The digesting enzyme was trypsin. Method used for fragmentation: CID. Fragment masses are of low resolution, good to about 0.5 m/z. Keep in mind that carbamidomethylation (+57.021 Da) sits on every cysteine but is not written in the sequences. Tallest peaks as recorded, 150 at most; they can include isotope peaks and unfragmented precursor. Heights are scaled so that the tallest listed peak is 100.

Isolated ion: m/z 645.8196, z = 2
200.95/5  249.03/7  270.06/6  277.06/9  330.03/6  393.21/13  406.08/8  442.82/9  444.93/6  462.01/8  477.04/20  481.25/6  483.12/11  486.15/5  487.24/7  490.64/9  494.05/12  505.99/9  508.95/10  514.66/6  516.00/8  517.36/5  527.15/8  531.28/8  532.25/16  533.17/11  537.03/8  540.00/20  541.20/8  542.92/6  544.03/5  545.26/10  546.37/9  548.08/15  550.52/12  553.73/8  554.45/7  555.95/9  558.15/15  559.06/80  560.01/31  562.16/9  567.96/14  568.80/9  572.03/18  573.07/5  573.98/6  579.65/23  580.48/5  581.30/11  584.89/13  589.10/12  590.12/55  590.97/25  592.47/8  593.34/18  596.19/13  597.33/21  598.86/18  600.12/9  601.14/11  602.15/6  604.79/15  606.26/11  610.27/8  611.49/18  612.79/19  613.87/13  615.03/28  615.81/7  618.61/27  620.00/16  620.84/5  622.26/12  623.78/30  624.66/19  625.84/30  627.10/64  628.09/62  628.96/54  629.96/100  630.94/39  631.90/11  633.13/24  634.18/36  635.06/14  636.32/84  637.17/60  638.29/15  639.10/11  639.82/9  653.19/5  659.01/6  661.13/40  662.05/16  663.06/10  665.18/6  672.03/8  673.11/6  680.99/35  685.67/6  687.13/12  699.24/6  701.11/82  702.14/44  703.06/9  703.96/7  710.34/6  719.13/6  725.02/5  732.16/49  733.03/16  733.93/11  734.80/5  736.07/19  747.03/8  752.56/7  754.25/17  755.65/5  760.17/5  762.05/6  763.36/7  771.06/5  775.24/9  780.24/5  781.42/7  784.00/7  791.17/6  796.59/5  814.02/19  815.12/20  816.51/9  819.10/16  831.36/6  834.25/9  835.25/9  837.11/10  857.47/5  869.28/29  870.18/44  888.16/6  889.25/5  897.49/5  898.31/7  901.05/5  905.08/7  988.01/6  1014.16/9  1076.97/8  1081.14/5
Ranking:
1. FEEAIAAPASER - confident, 99%
Mods: none
Elemental formula: C56H87N15O20
Matched intensity: 31%
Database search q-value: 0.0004
Observed mass: 1289.625 Da
Order not shown by the fragments: F1-E2, A9-R12
Interpreted peaks: 462.01: y4, 559.06: y5, 629.96: y6, 701.11: y7, 277.06: b2, 406.08: b3, 477.04: b4, 590.12: b5, 661.13: b6, 732.16: b7, 249.03: a2, 572.03: b5-H2O or y11^2+, 636.32: p-H2O^2+, 560.01: y5 13C, 590.97: b5 13C, 630.94: y6 13C, 662.05: b6 13C, 702.14: y7 13C, 733.03: b7 13C